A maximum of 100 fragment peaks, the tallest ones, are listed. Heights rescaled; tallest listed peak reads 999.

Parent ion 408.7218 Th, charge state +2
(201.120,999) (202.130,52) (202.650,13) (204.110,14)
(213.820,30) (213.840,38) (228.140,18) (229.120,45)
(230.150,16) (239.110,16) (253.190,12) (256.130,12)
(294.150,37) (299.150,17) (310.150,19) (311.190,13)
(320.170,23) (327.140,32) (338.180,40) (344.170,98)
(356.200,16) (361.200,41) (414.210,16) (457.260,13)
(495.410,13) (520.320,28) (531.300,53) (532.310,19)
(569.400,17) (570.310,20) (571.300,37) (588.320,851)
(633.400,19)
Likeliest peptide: DIGGLWR, 0.40 or DLGGLWR, 0.40
The I/L forms fit the peaks equally well.
Observed mass: 815.429 Da
Marked peaks (top candidate):
  201.120 a2
  229.120 b2
  344.170 y2-NH3
  361.200 y2
  457.260 y3-NH3
  531.300 y4
  571.300 y5-NH3
  588.320 y5

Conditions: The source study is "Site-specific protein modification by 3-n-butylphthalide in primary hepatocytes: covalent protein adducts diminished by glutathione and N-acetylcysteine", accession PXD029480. Species sampled: Rattus norvegicus. The study compares the hepatotoxicity of 3-n-butylphthalide and its major metabolites in primary human and rat hepatocytes, and maps covalent protein adducts formed by the reactive metabolite 3-OH-NBP. It also tests whether glutathione or N-acetylcysteine reduces these adducts. The single deposited run appears to be a control sample from rat hepatocytes. Enzyme: trypsin. The experiment used Q Exactive HF-X as its mass spectrometer.